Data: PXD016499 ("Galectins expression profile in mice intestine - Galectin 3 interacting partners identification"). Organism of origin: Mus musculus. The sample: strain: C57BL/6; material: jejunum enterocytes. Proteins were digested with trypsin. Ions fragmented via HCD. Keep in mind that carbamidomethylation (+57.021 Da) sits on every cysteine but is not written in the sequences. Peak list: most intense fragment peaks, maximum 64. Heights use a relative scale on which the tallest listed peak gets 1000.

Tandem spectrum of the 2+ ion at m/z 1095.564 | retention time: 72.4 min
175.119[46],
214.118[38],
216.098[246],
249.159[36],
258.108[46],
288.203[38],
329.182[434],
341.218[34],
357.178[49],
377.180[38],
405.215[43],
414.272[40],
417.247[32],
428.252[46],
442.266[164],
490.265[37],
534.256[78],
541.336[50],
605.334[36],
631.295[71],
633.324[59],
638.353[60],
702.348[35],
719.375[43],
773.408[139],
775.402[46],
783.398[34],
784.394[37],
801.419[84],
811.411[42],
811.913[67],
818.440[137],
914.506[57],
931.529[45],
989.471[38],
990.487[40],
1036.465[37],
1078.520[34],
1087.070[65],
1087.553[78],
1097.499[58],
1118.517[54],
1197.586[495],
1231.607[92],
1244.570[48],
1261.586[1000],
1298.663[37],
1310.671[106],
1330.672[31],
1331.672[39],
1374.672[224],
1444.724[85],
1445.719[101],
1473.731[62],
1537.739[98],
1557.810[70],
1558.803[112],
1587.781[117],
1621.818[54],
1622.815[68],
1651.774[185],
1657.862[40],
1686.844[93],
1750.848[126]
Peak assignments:
  773.408 y6
  989.471 y8 +TD
  1118.517 y9 +E
  1231.607 y10 +L
  1330.672 y11 +V
  1444.724 y12 +N
  1557.810 y13 +I
  405.215 b3 +YLQ
  534.256 b4 +E
  633.324 b5 +V
  249.159 a2
  605.334 a5
  1087.070 p-NH3^2
  1331.672 y11 M+1
  1445.719 y12 M+1
  1558.803 y13 M+1
Top hit: YLQEVINVLETDGHFREK, probability 90%
Molecular formula: C98H152N26O31
Calculated monoisotopic mass: 2189.1117 Da
Share of listed intensity explained: 17%
Bond coverage: 9 of 17
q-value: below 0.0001
Source protein: Nucleobindin-1 (Nucb1, Q02819)
Protein positions: 53-70
Protein's organism: Mus musculus